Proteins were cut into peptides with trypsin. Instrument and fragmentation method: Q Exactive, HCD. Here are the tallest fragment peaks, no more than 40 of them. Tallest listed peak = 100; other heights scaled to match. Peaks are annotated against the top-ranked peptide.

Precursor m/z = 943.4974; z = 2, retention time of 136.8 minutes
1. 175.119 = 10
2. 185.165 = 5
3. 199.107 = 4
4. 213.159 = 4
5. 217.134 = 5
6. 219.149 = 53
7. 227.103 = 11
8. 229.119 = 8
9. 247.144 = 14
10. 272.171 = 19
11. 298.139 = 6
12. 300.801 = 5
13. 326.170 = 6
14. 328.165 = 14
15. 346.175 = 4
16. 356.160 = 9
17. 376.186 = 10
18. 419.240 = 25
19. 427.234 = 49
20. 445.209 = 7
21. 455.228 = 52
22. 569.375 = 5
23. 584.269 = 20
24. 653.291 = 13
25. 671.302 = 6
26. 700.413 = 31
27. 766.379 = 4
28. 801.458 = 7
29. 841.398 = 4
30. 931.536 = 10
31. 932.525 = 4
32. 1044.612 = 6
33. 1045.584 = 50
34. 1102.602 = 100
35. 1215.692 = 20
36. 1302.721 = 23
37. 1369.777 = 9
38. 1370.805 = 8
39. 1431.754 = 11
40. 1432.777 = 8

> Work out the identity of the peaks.
1102.602 y10+, 219.149 FV-CO internal, 455.228 b4+, 1045.584 y9+, 427.234 a4+, 700.413 y6+, 419.240 y3+, 1302.721 y12+, 1215.692 y11+, 584.269 b5+, 272.171 y2+, 247.144 FV internal, 328.165 a3+, 653.291 b6-H2O+, 1431.754 y13+, 175.119 y1+, 376.186 FVE internal, 356.160 b3+, 229.119 VE internal, 801.458 y7+, 671.302 b6+, 346.175 PFT internal, 766.379 b7-H2O+, 199.107 TP internal

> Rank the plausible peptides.
[Gln->pyro-Glu]-QPFVESLGPFTPAIFPR (confidence 99%)

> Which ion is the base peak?
That peak, m/z 1102.602, is y10+: the last 10 residues (GPFTPAIFPR), charge 1+.

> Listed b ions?
b3, b4, b5 and b6.